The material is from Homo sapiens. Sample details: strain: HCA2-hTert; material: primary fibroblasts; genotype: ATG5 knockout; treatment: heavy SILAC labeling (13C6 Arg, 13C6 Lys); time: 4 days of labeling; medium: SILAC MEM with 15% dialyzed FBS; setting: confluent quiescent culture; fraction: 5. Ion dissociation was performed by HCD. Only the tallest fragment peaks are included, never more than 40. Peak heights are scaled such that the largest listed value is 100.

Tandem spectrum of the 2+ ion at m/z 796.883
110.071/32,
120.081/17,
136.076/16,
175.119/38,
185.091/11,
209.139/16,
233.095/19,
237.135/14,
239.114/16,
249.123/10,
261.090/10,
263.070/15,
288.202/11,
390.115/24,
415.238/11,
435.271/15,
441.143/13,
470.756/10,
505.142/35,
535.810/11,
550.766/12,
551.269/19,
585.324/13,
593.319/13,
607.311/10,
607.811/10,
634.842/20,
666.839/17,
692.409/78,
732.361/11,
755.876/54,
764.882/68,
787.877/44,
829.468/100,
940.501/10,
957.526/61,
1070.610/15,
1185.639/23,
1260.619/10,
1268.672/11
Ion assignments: 175.119 (y1), 288.202 (y2), 435.271 (y3), 692.409 (y6), 829.468 (y7), 415.238 (y7++), 957.526 (y8), 1070.610 (y9), 535.810 (y9++), 1185.639 (y10), 593.319 (y10++), 666.839 (y11++), 732.361 (y12++), 261.090 (b2), 940.501 (y8-NH3), 470.756 (y8-NH3++), 1268.672 (y11-CH4SO), 634.842 (y11-CH4SO++), 390.115 (b3-H2O), 505.142 (b4-H2O), 233.095 (a2), 764.882 (p-CH4SO++), 787.877 (p-H2O++), 263.070 (int. M(ox)D), 110.071 (imm H), 120.081 (imm F)
Interpretation: EMM(ox)DLQHGSLFLR (99%)
Chemical formula: C68H109N19O21S2 | Theoretical neutral mass: 1591.7487 Da | Intensity explained: 76% | Order not shown by the fragments: G8-L10